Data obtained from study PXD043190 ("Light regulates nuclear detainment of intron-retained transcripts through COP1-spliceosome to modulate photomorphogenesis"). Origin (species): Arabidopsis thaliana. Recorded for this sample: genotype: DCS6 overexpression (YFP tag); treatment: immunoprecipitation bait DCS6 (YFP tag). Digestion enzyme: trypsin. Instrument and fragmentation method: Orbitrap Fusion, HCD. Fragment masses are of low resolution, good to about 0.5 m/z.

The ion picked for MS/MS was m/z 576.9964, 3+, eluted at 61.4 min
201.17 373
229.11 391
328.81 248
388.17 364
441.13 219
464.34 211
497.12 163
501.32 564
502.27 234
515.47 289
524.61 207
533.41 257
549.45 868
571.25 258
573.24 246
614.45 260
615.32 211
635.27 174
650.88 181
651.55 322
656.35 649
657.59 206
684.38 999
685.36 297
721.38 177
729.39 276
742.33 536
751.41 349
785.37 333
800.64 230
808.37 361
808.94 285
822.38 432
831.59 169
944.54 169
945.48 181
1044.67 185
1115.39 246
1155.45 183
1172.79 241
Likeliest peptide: IDSLKEVNTDLIGAIK
Certainty: 99%
Formula: C76H133N19O26; Calculated mass: 1727.9669 Da; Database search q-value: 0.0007; Precursor neutral mass: 1727.967 Da; Order not fixed by the main ion series: S3-L4, K5-V7, N8-T9, G13-K16
Fragment assignments:
201.17 373 a2
229.11 391 b2
328.81 248 ?
388.17 364 y4
441.13 219 b8-H2O(2+)
464.34 211 ?
497.12 163 ?
501.32 564 y5
502.27 234 y5 isotope
515.47 289 ?
524.61 207 ?
533.41 257 ?
549.45 868 b10-H2O(2+)
571.25 258 prec-H2O(3+)
573.24 246 ?
614.45 260 y6
615.32 211 ?
635.27 174 ?
650.88 181 y12(2+)
651.55 322 ?
656.35 649 ?
657.59 206 ?
684.38 999 ?
685.36 297 ?
721.38 177 ?
729.39 276 y7
742.33 536 ?
751.41 349 y14(2+)
785.37 333 b7
800.64 230 ?
808.37 361 y15(2+)
808.94 285 ?
822.38 432 ?
831.59 169 ?
944.54 169 y9
945.48 181 ?
1044.67 185 ?
1115.39 246 b10
1155.45 183 ?
1172.79 241 ?